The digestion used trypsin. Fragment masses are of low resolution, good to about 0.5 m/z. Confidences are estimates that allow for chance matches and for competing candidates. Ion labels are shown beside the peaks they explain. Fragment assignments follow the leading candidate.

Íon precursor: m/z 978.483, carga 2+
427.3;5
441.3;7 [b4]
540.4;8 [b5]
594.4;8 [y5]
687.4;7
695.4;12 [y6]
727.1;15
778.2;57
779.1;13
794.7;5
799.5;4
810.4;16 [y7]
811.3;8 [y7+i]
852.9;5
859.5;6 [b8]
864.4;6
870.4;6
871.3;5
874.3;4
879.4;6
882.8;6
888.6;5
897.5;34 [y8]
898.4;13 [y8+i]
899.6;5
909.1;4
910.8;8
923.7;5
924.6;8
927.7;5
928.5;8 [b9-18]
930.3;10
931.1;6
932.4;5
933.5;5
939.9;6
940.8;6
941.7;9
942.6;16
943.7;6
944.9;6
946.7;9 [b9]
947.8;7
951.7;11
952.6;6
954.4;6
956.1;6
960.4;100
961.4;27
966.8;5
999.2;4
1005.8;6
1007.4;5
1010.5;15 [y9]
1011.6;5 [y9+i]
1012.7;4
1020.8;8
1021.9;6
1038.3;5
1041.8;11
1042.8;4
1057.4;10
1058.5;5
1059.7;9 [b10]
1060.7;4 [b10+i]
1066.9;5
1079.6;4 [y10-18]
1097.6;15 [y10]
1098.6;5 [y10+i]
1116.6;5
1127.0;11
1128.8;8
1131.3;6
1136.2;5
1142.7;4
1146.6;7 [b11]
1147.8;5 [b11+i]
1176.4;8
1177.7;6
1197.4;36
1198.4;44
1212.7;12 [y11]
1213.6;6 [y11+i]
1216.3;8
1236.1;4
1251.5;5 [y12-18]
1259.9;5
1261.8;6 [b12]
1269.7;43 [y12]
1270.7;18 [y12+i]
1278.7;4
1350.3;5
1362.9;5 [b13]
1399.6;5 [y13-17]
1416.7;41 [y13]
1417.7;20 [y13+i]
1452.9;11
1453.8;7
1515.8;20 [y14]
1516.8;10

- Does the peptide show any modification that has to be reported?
  None to report.

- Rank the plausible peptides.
  IDLVVFGDSLSDTGNTFR, probability 0.99

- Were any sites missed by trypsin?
  No missed sites.